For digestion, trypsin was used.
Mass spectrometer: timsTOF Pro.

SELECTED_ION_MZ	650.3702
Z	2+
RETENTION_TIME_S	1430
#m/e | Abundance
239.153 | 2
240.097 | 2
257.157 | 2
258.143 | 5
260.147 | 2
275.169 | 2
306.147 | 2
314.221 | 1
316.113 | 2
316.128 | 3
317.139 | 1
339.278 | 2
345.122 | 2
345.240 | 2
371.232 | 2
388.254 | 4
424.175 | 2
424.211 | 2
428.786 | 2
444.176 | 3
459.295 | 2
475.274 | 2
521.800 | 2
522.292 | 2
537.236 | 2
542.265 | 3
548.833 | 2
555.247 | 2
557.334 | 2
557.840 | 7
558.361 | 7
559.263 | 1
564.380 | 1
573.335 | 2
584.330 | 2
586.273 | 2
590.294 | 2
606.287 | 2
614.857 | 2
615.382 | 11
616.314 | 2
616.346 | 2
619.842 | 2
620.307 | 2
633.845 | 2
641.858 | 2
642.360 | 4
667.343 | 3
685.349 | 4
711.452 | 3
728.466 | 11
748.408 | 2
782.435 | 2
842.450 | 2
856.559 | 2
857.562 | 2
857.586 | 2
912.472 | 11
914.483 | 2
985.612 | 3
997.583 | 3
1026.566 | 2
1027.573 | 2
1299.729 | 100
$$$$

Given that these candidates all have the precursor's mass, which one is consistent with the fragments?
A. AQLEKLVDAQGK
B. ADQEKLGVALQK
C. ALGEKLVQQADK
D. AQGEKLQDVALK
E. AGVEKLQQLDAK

B, peptide ADQEKLGVALQK.

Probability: 0.99
Annotated peaks: {"275.169": "y2+", "388.254": "y3+", "459.295": "y4+", "558.361": "y5+", "615.382": "y6+", "728.466": "y7+", "856.559": "y8+", "428.786": "y8++", "985.612": "y9+", "557.334": "y10++", "614.857": "y11++", "444.176": "b4+", "685.349": "b6+", "912.472": "b9+", "258.143": "y2-NH3+", "371.232": "y3-NH3+", "711.452": "y7-NH3+", "555.247": "b5-NH3+", "667.343": "b6-H2O+", "641.858": "prec-NH3++", "1299.729": "prec+"}